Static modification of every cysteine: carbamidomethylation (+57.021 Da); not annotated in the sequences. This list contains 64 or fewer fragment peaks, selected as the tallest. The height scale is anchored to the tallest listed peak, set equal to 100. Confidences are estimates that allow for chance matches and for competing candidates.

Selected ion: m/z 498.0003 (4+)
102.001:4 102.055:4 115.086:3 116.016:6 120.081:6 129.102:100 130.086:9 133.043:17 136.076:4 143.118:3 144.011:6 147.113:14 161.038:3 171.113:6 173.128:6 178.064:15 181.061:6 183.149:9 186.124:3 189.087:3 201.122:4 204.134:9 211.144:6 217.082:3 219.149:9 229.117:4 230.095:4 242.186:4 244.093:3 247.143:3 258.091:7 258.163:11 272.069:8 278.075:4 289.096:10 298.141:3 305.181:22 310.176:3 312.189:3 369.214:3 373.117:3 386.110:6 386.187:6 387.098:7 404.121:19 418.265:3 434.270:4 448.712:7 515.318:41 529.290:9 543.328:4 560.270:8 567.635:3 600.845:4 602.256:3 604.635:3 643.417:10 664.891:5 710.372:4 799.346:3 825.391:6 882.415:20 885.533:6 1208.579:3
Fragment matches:
* 147.113 = y1 +K
* 204.134 = y2 +G
* 305.181 = y3 +T
* 418.265 = y4 +I
* 515.318 = y5 +P
* 258.163 = y5++
* 643.417 = y6 +K
* 885.533 = y8 +EI
* 543.328 = y10++ +TV
* 600.845 = y11++ +D
* 664.891 = y12++ +K
* 529.290 = y14+++ +PC
* 567.635 = y15+++ +D
* 289.096 = b2 +CQ
* 404.121 = b3 +D
* 129.102 = y1-H2O
* 130.086 = y1-NH3
* 186.124 = y2-H2O
* 201.122 = y4-NH3++
* 434.270 = y8-H2O++
* 272.069 = b2-NH3
* 386.110 = b3-H2O
* 387.098 = b3-NH3
* 133.043 = a1
* 183.149 = internal-PI-CO
* 189.087 = internal-DT-CO
* 211.144 = internal-PI
* 217.082 = internal-DT
* 229.117 = internal-VE
* 230.095 = internal-PC-CO
* 242.186 = internal-IK
* 244.093 = internal-QD
* 258.091 = internal-PC
* 312.189 = internal-PIT
* 369.214 = internal-PITG
* 373.117 = internal-DPC
* 386.187 = internal-PCK
* 602.256 = internal-PCKDT
* 102.055 = immonium E
Best match: CQDPCKDTVEIKPITGK, probability 99%
Modifications: only the fixed ones
Calculated mass: 1987.9707 Da
Cleavages seen: 12 of 16
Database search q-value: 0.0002
Protein: Fibrinogen gamma chain (fgg, A0A1S3RF10)
Position in protein: 154-170
Species: Salmo salar

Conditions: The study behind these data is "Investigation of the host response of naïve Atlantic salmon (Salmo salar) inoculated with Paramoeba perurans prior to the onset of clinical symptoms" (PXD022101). This sample is of Salmo salar origin. Naive Atlantic salmon were challenged with the amoeba Paramoeba perurans, the cause of amoebic gill disease, and gill and serum were sampled from unchallenged controls and at 2, 3, 4, 7, 9, 11 and 14 days post-inoculation (four fish per timepoint). Label-free proteomics compared each timepoint with naive controls to characterise the early host immune response. This deposit holds serum runs only. Sample conditions: material: blood serum. The peptides come from proteins digested with trypsin. MS instrument: Q Exactive | fragmentation: HCD.